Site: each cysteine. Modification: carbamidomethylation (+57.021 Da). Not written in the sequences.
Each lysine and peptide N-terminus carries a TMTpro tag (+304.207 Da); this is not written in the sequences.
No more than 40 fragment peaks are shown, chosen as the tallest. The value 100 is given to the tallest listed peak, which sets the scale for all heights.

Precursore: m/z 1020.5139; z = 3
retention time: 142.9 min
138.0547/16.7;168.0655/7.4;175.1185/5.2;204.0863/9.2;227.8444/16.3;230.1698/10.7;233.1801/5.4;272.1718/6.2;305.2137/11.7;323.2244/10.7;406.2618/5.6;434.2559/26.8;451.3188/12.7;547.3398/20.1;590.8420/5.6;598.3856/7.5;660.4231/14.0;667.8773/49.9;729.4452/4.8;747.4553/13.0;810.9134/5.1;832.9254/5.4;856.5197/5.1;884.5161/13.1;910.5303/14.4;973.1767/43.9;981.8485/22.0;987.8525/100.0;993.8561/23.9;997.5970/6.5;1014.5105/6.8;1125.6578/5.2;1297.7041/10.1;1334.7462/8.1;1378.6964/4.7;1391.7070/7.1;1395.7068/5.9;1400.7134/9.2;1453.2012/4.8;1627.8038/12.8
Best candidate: EILSHLQGDCTS(+79.97)PGRNPSQFK
Assignment confidence: 95%
Close rivals: none in contention
PTMs: phosphorylation on S12 | Elemental formula: C116[13C]14H210N33[15N]4O43PS | Theoretical neutral mass: 3058.5193 Da | Precursor error: +0.2 ppm | Matched intensity: 63% | Backbone bonds with an ion: 13 of 20 | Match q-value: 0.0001 | Protein match: Sialidase-3 (NEU3, Q9UQ49) | Position in protein: 406-426
Peaks accounted for: whole tag at 305.2137, a1 at 406.2618, b1 at 434.2559, y1 at 451.3188, b2 at 547.3398, y7++ at 590.8420, y2 at 598.3856, b3 at 660.4231, y9++ at 667.8773, b4-H2O at 729.4452, b4 at 747.4553, y12-H3PO4++ at 832.9254, a5 at 856.5197, b5 at 884.5161, y5 at 910.5303, precursor-H3PO4+++ at 987.8525, b6 at 997.5970, precursor-H2O+++ at 1014.5105, b7 at 1125.6578, b9 at 1297.7041, y9 at 1334.7462, b12-H3PO4 at 1627.8038

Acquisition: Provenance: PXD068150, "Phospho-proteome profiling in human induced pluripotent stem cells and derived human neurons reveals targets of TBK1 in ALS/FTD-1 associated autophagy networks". The sample analysed here came from Homo sapiens. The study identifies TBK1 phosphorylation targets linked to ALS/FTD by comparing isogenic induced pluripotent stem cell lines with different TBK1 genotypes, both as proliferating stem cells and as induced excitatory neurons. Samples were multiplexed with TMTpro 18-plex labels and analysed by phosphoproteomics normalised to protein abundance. Experimental condition: method: TMTpro 18-plex, Orbitrap HCD MS2. Peptides were generated by digestion with trypsin. MS/MS fragmentation: HCD.